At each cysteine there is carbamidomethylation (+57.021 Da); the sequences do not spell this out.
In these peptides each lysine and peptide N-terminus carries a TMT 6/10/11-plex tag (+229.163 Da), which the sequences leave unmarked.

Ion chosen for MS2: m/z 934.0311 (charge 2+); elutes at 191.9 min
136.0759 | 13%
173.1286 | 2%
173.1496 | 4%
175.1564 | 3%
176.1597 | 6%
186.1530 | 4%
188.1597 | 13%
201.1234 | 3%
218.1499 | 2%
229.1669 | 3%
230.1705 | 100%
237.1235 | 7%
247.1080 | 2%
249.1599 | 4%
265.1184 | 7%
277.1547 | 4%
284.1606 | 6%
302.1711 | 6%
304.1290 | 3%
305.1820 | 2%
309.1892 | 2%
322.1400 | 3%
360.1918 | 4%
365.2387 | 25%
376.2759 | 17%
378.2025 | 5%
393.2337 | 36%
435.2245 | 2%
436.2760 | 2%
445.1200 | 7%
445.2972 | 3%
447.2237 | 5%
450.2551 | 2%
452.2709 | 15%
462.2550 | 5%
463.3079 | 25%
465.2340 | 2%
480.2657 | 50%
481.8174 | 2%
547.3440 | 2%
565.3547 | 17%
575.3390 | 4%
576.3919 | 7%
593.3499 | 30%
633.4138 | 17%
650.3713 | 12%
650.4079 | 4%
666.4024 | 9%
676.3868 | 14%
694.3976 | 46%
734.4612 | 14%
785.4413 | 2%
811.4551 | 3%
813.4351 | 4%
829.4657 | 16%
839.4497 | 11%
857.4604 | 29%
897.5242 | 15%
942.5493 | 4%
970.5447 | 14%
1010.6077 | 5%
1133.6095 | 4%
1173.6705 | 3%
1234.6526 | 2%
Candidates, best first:
#1 YSLTYIYTGLSK - 99%
PTMs: only the fixed ones; Molecular formula: C83[13C]8H141N15[15N]2O24; Monoisotopic mass: 1866.0544 Da; Mass error: -3.6 ppm; Matched intensity: 88%; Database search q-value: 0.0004; From protein: Zinc-alpha-2-glycoprotein (AZGP1, P25311); Residues: 28-39; Species: Homo sapiens; Order not shown by the fragments: none
Fragment ions: cleaved tag = 230.1705, b2 = 480.2657, b4 = 694.3976, b1 = 393.2337, b3 = 593.3499, b5 = 857.4604, y2 = 463.3079, a1 = 365.2387, y1 = 376.2759, y4 = 633.4138, a3 = 565.3547, a5 = 829.4657, y6 = 897.5242, a2 = 452.2709, b6 = 970.5447, y5 = 734.4612, b4-H2O = 676.3868, Y immonium = 136.0759, b5-H2O = 839.4497, a4 = 666.4024, int. TY = 265.1184, y3 = 576.3919, int. TY-CO = 237.1235, int. SLT = 302.1711, int. SLT-H2O = 284.1606, b2-H2O = 462.2550, int. LTY = 378.2025, y7 = 1010.6077, int. YI-CO = 249.1599, b3-H2O = 575.3390, int. LTY-H2O = 360.1918, b7 = 1133.6095, a6 = 942.5493, int. YI = 277.1547, int. YTG-H2O = 304.1290, int. YTG = 322.1400, y8 = 1173.6705, int. SL = 201.1234, y2-H2O = 445.2972, int. SLTY = 465.2340, int. IYTG = 435.2245, b8 = 1234.6526, int. TY-H2O = 247.1080, int. SL-CO = 173.1286

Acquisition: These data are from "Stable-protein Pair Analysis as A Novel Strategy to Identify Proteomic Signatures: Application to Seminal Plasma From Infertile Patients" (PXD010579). The sample originates from Homo sapiens. Sample conditions: material: seminal plasma. Proteolytic enzyme: trypsin. Instrument: LTQ Orbitrap Velos; fragmentation: HCD.